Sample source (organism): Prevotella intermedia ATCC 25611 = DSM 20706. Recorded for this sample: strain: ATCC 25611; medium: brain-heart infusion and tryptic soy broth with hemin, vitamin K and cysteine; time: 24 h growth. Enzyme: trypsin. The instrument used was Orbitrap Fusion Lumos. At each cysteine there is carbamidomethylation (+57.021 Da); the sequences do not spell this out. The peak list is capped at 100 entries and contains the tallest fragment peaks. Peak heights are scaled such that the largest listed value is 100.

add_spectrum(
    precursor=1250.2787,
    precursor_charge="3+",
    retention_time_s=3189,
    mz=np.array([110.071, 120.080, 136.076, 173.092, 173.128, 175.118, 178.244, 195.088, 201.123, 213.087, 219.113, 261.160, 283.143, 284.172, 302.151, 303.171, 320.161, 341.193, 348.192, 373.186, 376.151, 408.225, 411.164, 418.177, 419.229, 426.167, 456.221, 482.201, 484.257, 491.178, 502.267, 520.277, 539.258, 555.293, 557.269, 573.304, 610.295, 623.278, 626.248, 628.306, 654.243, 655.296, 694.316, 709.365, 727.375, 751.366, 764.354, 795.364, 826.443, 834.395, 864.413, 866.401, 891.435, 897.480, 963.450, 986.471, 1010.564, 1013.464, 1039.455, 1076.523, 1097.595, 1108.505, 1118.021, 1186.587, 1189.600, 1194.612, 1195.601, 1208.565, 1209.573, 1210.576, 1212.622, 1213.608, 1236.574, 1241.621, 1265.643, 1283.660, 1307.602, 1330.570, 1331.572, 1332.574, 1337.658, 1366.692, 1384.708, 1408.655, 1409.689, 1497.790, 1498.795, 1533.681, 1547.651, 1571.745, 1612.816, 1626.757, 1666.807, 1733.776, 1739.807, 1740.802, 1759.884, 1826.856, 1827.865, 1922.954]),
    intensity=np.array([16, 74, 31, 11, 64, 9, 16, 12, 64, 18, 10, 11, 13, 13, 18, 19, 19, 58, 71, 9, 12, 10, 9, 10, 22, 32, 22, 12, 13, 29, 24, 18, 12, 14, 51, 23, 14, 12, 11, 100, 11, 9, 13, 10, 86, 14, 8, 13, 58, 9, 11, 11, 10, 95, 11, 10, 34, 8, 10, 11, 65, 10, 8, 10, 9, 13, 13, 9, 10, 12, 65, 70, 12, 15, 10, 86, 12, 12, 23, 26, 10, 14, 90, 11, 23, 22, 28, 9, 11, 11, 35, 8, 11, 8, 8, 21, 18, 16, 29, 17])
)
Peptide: SLFATAQDELHPVM(+15.99)NGVYFDLTADSLAVVATDGHK (99%)
Mods: oxidation on M14 | Share of listed intensity explained: 69% | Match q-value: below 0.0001 | Measured neutral mass: 3747.814 Da
Peak labels: immonium H (110.071), immonium F (120.080), immonium Y (136.076), int(AT) (173.092), a2 (173.128), int(GH) (195.088), b2 (201.123), int(FA) (219.113), int(LF) (261.160), y2 (284.172), int(FAT-18) (302.151), int(FAT) (320.161), y3 (341.193), b3 (348.192), int(TDGH) (411.164), int(VM(+15.99)NG) (418.177), b4 (419.229), int(YFD) (426.167), y4 (456.221), b5-18 (502.267), b5 (520.277), y5-18 (539.258), y5 (557.269), b6-18 (573.304), y6-18 (610.295), y6 (628.306), y7-18 (709.365), y7 (727.375), y8 (826.443), b8 (834.395), b16(2+) (864.413), y9 (897.480), b9 (963.450), b18-18(2+) (986.471), y10 (1010.564), b10 (1076.523), y11 (1097.595), y12-18 (1194.612), y12-17 (1195.601), y12 (1212.622), y13-18 (1265.643), y13 (1283.660), y14-18 (1366.692), y14 (1384.708), y15 (1497.790), y15 isotope (1498.795), y16 (1612.816), y17 (1759.884), y18 (1922.954)